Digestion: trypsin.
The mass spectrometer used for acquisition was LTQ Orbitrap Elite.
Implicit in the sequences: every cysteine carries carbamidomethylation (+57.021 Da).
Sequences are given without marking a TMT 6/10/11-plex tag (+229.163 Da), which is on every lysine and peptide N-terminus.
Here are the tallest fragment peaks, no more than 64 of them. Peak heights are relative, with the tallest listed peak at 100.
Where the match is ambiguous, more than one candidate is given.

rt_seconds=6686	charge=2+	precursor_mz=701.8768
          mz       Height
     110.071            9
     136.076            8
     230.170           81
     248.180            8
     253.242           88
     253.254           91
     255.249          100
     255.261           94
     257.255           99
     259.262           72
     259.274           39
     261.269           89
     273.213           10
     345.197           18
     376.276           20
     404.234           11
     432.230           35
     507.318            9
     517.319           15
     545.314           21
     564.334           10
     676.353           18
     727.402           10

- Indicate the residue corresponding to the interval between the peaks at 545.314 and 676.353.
  The interval measures 131.039 and matches methionine (M), residue mass 131.040.

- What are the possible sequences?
  DSIMYGMK
Conf.: near certain, 99%

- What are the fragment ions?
  136.076 imm Y, 230.170 cleaved tag, 345.197 b1, 376.276 y1, 404.234 a2, 432.230 b2, 507.318 y2, 517.319 a3, 545.314 b3, 564.334 y3, 676.353 b4, 727.402 y4

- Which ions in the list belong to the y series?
  y1, y2, y3 and y4.

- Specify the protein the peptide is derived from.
  NADPH-ferrihemoprotein reductase (MGAL_10B064900, A0A8B6F0F2), residues 107 to 114.

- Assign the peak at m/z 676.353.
  m/z 676.353 is identified as b4, representing the first 4 residues (DSIM), charge 1+.